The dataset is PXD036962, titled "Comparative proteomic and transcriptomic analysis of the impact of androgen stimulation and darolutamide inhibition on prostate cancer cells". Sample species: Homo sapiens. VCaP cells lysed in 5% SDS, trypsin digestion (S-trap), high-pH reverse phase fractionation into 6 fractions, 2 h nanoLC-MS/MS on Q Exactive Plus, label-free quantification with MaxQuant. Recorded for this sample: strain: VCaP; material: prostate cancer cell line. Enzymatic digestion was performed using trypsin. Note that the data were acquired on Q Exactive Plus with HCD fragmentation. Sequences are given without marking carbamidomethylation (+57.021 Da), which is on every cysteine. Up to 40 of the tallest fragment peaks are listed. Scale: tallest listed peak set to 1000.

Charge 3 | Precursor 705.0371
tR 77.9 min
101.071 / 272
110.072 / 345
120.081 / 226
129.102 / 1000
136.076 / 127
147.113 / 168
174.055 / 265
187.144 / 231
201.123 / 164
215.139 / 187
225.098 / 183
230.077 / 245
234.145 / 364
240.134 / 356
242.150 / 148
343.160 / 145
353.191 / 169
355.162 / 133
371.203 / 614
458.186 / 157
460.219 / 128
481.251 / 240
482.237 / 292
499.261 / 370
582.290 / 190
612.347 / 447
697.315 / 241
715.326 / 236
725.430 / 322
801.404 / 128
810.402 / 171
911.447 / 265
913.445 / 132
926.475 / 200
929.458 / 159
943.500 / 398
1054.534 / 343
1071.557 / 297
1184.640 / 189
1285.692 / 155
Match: EKDNIDITLQW(diox)LIQHSK, 90%
Chemical formula: C93H149N25O31
Monoisotopic mass: 2112.0851 Da
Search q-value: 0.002
What each peak is:
101.071 / 272 [imm Q]
110.072 / 345 [imm H]
120.081 / 226 [?]
129.102 / 1000 [y1-H2O]
136.076 / 127 [?]
147.113 / 168 [y1]
174.055 / 265 [?]
187.144 / 231 [internal IT-CO]
201.123 / 164 [?]
215.139 / 187 [internal IT]
225.098 / 183 [internal HS]
230.077 / 245 [internal DN]
234.145 / 364 [y2]
240.134 / 356 [b2-H2O]
242.150 / 148 [internal LQ]
343.160 / 145 [internal DNI]
353.191 / 169 [y3-H2O]
355.162 / 133 [b3-H2O]
371.203 / 614 [y3]
458.186 / 157 [internal DNID]
460.219 / 128 [internal LQW(diox)]
481.251 / 240 [y4-H2O]
482.237 / 292 [y4-NH3]
499.261 / 370 [y4]
582.290 / 190 [b5-H2O]
612.347 / 447 [y5]
697.315 / 241 [b6-H2O]
715.326 / 236 [b6]
725.430 / 322 [y6]
801.404 / 128 [?]
810.402 / 171 [b7-H2O]
911.447 / 265 [b8-H2O]
913.445 / 132 [?]
926.475 / 200 [y7-NH3]
929.458 / 159 [b8]
943.500 / 398 [y7]
1054.534 / 343 [y8-NH3]
1071.557 / 297 [y8]
1184.640 / 189 [y9]
1285.692 / 155 [y10]